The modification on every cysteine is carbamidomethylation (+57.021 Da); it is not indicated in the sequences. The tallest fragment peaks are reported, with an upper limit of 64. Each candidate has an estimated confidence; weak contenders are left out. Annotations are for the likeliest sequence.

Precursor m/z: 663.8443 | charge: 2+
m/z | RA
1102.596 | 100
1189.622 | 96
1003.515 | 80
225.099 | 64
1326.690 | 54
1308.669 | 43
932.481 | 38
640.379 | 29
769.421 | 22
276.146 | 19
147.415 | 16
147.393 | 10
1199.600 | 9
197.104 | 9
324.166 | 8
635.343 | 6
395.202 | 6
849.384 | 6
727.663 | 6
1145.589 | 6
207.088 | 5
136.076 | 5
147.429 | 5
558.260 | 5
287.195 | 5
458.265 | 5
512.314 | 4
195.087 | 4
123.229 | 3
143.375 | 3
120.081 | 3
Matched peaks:
Y immonium 136.076
a2 197.104
b2-H2O 207.088
b2 225.099
b3 324.166
b4 395.202
b5 558.260
y6 640.379
y7 769.421
y8 932.481
y9 1003.515
y10 1102.596
y11 1189.622
Match: HSVAYESPALPR
Probability: 99%
PTMs: none
Molecular formula: C59H91N17O18
Error: +0.9 ppm
Share of listed intensity explained: 69%
Cleavages seen: 6 of 11
Precursor neutral mass: 1325.674 Da
Order taken from the database: S7-R12

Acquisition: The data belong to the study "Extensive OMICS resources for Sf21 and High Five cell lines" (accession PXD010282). Organisms in this study: Spodoptera frugiperda and Trichoplusia ni. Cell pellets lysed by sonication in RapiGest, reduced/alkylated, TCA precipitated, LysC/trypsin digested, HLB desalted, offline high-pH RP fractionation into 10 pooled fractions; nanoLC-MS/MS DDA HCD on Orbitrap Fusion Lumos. Recorded for this sample: strain: High Five; material: cells; extract: tryptic peptides, high pH reversed-phase prefractionated; method: MaxQuant Andromeda peak list, HCD FTMS. The proteins were cleaved with trypsin. Charge deconvolution was applied to those fragments whose charge was readable.